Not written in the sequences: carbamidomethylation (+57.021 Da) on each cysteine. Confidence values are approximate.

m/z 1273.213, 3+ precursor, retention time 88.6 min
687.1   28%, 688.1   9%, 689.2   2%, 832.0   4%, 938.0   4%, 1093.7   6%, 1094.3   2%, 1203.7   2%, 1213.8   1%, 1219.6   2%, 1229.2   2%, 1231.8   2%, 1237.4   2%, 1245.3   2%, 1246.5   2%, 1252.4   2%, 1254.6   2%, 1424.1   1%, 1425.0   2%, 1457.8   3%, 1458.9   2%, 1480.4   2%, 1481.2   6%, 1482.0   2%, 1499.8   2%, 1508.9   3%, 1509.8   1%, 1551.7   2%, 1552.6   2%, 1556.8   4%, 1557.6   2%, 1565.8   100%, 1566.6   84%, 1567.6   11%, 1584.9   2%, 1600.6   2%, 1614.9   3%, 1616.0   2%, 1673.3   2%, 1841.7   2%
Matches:
1. FWHDSDAVLGHFSYPDPSQWTDEELGIPPDDED picked at isotope +1 (90%)
PTMs: none
Elemental formula: C172H230N40O60
Neutral mass: 3816.617 Da (M+1 peak)
Stretches of unproven order: F1-Y14, P15-D16, P17-Q19, W20-I27, P28-D33
Explained peaks: y(6) (687.1), b(14)(2+) (832.0), b(16)(2+) (938.0), b(19)(2+) (1094.3), b(27)(2+) (1565.8), b(27)-H2O(2+) (1556.8), y(6) isotope (688.1)

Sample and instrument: Enzyme: trypsin. The method of fragmentation was CID. Fragment tolerance: 0.5 m/z.